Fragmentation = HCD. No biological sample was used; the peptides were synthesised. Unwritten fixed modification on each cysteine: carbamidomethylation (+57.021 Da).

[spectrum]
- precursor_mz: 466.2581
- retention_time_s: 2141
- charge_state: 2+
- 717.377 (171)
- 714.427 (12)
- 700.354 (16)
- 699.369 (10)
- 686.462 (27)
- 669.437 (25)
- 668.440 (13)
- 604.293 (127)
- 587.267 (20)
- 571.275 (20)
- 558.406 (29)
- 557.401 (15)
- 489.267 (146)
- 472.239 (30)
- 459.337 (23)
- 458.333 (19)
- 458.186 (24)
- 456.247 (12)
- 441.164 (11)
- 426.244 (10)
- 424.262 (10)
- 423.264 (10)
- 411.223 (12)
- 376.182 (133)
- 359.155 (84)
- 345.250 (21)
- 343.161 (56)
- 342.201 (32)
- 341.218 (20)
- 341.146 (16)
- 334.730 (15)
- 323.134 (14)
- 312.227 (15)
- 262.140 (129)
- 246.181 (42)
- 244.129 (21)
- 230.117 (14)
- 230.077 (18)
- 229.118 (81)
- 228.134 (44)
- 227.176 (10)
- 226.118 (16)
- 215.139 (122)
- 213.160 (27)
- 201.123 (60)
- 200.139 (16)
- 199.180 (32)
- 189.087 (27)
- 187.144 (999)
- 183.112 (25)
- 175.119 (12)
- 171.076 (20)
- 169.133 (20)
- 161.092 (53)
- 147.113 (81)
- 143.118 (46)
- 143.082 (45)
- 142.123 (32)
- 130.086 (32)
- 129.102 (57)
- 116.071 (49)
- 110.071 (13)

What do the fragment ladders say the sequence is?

The precursor has m/z 466.2581 and charge 2+, which gives a neutral mass of 930.502 Da.

Start at 19.018 (water plus a proton) and follow the y series from the C-terminus:
y1 147.113: +128.095 = K
y2 262.140: +115.027 = D
y3 376.182: +114.042 = N
y4 489.267: +113.085 = L/I
y5 604.293: +115.026 = D
y6 717.377: +113.084 = L/I
Delta mass, final y ion to intact peptide (MH+): 214.13 = maybe L/I + T; order not shown

Combined: [214.13]LDLNDK. These steps give only the mass of each gap. Any L could be I.

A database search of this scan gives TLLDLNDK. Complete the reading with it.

214.13 Da is TL, whose residues add up to 214.132.
Total: 930.502 Da calculated, 930.502 Da from the precursor.

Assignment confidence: very high
Fragment matches: 129.102 is y_1-H2O, 130.086 is y_1-NH3, 147.113 is y_1, 187.144 is a_2, 199.180 is int(LL-CO), 200.139 is int(LN-CO), 201.123 is int(LD-CO), 215.139 is b_2, 227.176 is int(LL), 228.134 is int(LN), 229.118 is int(LD), 230.077 is int(ND), 244.129 is y_2-H2O, 262.140 is y_2, 342.201 is int(LLD), 343.161 is int(DLN), 359.155 is y_3-NH3, 376.182 is y_3, 456.247 is int(LDLN), 458.186 is int(DLND), 472.239 is y_4-NH3, 489.267 is y_4, 587.267 is y_5-NH3, 604.293 is y_5, 699.369 is y_6-H2O, 700.354 is y_6-NH3, 717.377 is y_6